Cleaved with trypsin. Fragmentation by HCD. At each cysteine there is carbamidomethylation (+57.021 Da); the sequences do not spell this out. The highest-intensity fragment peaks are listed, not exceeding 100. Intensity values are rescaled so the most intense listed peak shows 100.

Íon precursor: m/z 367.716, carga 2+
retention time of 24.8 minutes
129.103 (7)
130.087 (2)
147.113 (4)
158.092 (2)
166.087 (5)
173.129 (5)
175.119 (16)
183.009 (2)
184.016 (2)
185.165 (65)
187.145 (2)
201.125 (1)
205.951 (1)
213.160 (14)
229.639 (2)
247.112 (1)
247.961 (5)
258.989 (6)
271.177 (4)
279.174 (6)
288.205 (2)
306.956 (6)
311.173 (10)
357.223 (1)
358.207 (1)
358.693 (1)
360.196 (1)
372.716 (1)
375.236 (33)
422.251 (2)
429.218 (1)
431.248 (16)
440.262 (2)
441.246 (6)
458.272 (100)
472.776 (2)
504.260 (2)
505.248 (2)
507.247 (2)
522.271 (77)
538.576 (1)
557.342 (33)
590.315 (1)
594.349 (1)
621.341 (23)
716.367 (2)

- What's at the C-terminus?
  The residue is arginine (R).

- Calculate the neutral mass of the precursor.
  733.417 Da = 2 × (m/z − 1.00728).

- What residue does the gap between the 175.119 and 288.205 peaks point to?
  That is a gap of 113.086, so it matches leucine or isoleucine (L/I) (residue mass 113.084).

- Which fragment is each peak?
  [(175.119, "y1 +R"), (288.205, "y2 +I"), (375.236, "y3 +S"), (522.271, "y4 +M[Oxidation]"), (621.341, "y5 +V"), (311.173, "y5²⁺"), (213.160, "b2 +LV"), (360.196, "b3 +M[Oxidation]"), (158.092, "y1-NH3"), (271.177, "y2-NH3"), (357.223, "y3-H2O"), (358.207, "y3-NH3"), (458.272, "y4-CH4SO"), (504.260, "y4-H2O"), (505.248, "y4-NH3"), (557.342, "y5-CH4SO"), (279.174, "y5-CH4SO²⁺"), (429.218, "b4-H2O"), (185.165, "a2"), (173.129, "int(SI-CO)"), (201.125, "int(SI)"), (247.112, "int(VM[Oxidation])")]

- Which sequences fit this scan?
  LVM[Oxidation]SIR (99%)

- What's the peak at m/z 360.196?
  The peak at m/z 360.196 is the ion b3, which here means the first 3 residues (LVM), charge 1+.